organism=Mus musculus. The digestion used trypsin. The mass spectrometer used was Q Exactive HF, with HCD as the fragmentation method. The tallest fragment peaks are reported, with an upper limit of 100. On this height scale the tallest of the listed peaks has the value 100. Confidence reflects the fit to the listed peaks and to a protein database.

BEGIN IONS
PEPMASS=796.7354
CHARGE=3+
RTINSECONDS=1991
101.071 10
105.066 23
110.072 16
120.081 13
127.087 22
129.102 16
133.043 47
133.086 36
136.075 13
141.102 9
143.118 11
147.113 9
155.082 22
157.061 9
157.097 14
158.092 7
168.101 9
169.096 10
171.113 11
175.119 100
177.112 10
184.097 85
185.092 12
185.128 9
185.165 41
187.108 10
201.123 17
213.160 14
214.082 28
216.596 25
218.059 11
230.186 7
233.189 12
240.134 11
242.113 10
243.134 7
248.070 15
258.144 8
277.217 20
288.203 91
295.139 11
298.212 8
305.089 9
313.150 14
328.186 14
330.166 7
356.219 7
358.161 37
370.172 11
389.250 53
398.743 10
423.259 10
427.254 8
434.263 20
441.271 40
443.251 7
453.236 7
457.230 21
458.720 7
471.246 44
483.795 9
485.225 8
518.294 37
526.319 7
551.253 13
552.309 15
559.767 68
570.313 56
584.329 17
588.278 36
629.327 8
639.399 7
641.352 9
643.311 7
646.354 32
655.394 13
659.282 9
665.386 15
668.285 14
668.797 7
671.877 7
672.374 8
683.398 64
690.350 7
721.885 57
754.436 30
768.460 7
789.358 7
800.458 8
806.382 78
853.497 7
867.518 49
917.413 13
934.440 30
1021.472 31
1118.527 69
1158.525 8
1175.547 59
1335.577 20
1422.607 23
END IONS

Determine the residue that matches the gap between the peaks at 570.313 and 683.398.
Here the gap is 113.085, a match for leucine or isoleucine (L/I) with its residue mass of 113.084.

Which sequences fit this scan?
LVK(+100.02)EIIAVSC(+57.02)GPSQC(+57.02)QETIR, high

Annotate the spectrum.
  101.071 imm Q
  127.087 int(GP-CO)
  133.043 imm C(cam)
  143.118 int(AV-CO)
  155.082 int(GP)
  157.097 int(PS-CO)
  158.092 y1-NH3
  169.096 int(VS-H2O)
  171.113 int(AV)
  175.119 y1
  185.092 int(PS)
  185.128 int(IA)
  185.165 a2
  187.108 int(VS)
  213.160 b2
  218.059 int(C(+57.02)G)
  240.134 int(AVS-H2O)
  242.113 int(GPS)
  243.134 int(EI)
  248.070 int(SC(+57.02))
  258.144 int(AVS)
  288.203 y2
  295.139 int(PSQ-H2O)
  298.212 int(IIA)
  305.089 int(SC(+57.02)G)
  313.150 int(PSQ)
  328.186 int(VK(+100.02))
  330.166 int(K(+100.02)E-CO)
  356.219 int(EII)
  358.161 int(K(+100.02)E)
  370.172 int(GPSQ)
  389.250 y3
  398.743 b6^2
  423.259 b3-H2O
  427.254 int(EIIA)
  434.263 b7^2
  441.271 b3
  453.236 int(K(+100.02)EI-H2O)
  457.230 int(VK(+100.02)E)
  458.720 y7-H2O^2
  471.246 int(K(+100.02)EI)
  483.795 b8^2
  518.294 y4
  551.253 y9-NH3^2
  559.767 y9^2
  570.313 b4
  584.329 int(K(+100.02)EII)
  588.278 y10^2
  629.327 y5-NH3
  646.354 y5
  659.282 y11-H2O^2
  665.386 b5-H2O
  683.398 b5
  789.358 y6-NH3
  806.382 y6
  867.518 b7
  917.413 y7-NH3
  934.440 y7
  1021.472 y8
  1118.527 y9
  1158.525 y10-NH3
  1175.547 y10
  1335.577 y11
  1422.607 y12

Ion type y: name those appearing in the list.
y1, y2, y3, y4, y5, y6, y7, y8, y9, y10, y11 and y12.

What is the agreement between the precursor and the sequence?
We calculate m/z 796.7348, so the error is +0.8 ppm.

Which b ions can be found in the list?
b2, b3, b4, b5, b6, b7 and b8.

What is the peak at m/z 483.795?
The m/z 483.795 peak is b8^2, meaning the first 8 residues (LVKEIIAV), charge 2+.